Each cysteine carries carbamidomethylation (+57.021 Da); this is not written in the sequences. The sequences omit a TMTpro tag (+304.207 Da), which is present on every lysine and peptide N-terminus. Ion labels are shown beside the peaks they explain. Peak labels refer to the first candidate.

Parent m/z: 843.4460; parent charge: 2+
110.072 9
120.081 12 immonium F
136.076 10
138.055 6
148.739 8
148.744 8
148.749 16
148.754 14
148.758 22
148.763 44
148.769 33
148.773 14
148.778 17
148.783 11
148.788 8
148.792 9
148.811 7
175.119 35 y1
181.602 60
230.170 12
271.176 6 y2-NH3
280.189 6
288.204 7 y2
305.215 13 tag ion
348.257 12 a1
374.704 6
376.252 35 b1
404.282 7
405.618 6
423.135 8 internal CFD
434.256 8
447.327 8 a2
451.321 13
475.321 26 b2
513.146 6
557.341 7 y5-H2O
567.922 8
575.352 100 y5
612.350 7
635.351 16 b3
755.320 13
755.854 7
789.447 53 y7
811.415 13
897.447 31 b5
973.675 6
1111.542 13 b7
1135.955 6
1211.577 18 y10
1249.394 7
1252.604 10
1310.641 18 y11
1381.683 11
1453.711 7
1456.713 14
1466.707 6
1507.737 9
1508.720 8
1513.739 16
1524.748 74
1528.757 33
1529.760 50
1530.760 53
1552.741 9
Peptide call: AVCFDVDSTVIR, near certain, 99%
Modified residues: only the fixed ones
Elemental formula: C67[13C]7H121N17[15N]2O23S
Matched intensity: 37%
Bonds covered: 7 of 11
Precursor neutral mass: 1684.877 Da
Peptide ends: one end was not made by the enzyme
Stretches of unproven order: F4-D5, V6-D7, S8-V10

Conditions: This sample is of Mus musculus origin. Proteins were proteolysed with trypsin. MS2 spectra: HCD, acquired on Orbitrap Eclipse.